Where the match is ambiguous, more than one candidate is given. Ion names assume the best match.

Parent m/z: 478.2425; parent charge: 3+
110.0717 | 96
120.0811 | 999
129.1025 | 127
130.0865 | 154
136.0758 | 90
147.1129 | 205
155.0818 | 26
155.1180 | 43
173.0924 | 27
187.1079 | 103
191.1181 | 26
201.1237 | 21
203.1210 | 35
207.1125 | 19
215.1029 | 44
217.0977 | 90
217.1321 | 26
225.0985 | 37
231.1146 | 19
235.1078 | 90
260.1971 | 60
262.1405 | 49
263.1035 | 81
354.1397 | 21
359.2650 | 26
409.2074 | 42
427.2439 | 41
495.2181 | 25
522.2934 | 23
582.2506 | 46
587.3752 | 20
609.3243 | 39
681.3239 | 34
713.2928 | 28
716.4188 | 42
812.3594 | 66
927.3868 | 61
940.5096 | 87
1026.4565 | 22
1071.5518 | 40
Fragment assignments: 147.1129 (y1 +K); 260.1971 (y2 +I); 359.2650 (y3 +V); 587.3752 (y5 +LD); 716.4188 (y6 +E); 427.2439 (y7^2 +H); 940.5096 (y8 +S); 1071.5518 (y9 +M); 263.1035 (b2 +FD); 129.1025 (y1-H2O); 130.0865 (y1-NH3); 235.1078 (a2); 187.1079 (internal-DV-CO); 203.1210 (internal-VM-CO); 215.1029 (internal-DV); 225.0985 (internal-SH); 231.1146 (internal-VM); 354.1397 (internal-SHE); 495.2181 (internal-HELD); 110.0717 (imm(H)); 120.0811 (imm(F))
Putative IDs:
* FDVMSHELDVIK (confidence 99%)
Modifications: none
Calculated mass: 1431.7068 Da
Precursor error: -0.8 ppm
Matched intensity: 75%
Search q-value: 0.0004
Species: Spodoptera frugiperda

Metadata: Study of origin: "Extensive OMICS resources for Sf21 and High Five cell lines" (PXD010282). The study's record names Spodoptera frugiperda and Trichoplusia ni. Recorded for this sample: strain: Sf21; material: cells; extract: tryptic peptides, high pH reversed-phase prefractionated; method: MaxQuant Andromeda peak list, HCD FTMS. Digest: trypsin. The software merged each recognised isotope cluster into one peak at charge 1.